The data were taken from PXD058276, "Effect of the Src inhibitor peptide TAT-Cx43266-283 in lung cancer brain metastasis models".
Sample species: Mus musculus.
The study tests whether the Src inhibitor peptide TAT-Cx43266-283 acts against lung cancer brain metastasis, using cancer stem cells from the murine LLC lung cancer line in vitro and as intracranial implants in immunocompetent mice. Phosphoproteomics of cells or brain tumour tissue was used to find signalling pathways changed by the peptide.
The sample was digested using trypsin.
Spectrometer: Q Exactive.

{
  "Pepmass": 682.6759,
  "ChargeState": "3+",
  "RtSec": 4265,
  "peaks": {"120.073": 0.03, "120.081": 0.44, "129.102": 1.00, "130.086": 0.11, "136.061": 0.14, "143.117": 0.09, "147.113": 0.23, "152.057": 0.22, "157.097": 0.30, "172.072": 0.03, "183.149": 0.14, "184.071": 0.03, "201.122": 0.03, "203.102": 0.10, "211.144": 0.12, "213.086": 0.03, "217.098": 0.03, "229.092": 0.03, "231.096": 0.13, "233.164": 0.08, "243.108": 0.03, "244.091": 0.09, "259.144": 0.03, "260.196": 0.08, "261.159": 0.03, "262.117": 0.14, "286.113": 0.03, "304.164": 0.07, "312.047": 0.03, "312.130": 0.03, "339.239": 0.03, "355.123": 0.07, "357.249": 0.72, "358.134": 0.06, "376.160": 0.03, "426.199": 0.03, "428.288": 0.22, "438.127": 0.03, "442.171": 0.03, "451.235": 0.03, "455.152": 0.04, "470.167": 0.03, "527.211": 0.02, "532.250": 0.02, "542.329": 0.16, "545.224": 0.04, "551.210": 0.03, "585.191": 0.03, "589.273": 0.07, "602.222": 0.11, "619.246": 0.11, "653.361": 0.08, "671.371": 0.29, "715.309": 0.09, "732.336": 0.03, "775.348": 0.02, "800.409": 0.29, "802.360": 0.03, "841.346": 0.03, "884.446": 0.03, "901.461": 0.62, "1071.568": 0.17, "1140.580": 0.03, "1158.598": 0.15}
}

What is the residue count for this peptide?
19 residues in total.

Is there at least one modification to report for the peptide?
Yes - carbamylation on the N-terminus.

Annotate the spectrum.
147.11 y1, 260.20 y2, 357.25 y3, 428.29 y4, 542.33 y5, 671.37 y6, 800.41 y7, 901.46 y8, 451.24 y8++, 1071.57 y10, 1158.60 y11, 157.10 b1, 304.16 b2, 532.25 b4, 589.27 b5, 130.09 y1-NH3, 339.24 y3-H2O, 653.36 y6-H2O, 1140.58 y11-H2O, 129.10 a1, 172.07 internal-NG, 183.15 internal-PL-CO, 201.12 internal-LS, 203.10 internal-TE-CO, 211.14 internal-PL, 213.09 internal-TE-H2O, 229.09 internal-NN, 231.10 internal-TE, 243.11 internal-NGA, 244.09 internal-EN, 262.12 internal-FN, 286.11 internal-NNG, 358.13 internal-NGAD, 376.16 internal-FNN, 120.08 Imm-F

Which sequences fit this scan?
[Carbamyl]-IFNNGADLSGITEENAPLK 0.85

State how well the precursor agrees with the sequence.
Theoretical m/z = 682.6761, thus error = -0.3 ppm.